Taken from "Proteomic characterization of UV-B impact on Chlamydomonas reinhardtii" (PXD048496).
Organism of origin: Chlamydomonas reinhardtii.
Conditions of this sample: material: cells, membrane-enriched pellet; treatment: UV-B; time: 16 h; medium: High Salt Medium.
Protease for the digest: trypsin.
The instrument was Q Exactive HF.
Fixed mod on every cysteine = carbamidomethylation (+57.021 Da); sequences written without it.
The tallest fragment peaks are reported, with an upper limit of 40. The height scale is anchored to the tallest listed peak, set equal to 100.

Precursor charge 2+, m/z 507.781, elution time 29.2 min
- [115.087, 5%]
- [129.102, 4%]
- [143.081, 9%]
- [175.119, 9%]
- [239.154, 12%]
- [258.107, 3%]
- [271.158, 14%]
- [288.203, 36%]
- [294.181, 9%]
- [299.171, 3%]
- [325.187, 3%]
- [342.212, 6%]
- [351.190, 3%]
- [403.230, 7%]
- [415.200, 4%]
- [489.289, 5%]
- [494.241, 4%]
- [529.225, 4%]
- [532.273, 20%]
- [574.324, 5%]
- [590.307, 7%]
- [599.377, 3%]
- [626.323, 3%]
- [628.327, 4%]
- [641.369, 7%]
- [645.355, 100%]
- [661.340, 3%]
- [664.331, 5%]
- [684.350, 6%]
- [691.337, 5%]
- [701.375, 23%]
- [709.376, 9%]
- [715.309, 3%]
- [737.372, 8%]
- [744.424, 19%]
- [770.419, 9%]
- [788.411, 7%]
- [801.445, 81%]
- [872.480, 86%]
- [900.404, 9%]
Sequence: AAAGVLEDLR, near certain, 99%
PTMs: none | Formula: C43H75N13O15 | Theoretical neutral mass: 1013.5506 Da | From protein: Uncharacterized protein (CHLRE_10g444800v5, A8IHW6) | Protein's organism: Chlamydomonas reinhardtii | Order not fixed by the main ion series: none
Interpreted peaks:
645.355 y5
872.480 y8
801.445 y7
288.203 y2
532.273 y4
744.424 y6
175.119 y1
143.081 b2
403.230 y3
115.087 a2
628.327 y5-17
299.171 internal-AAGV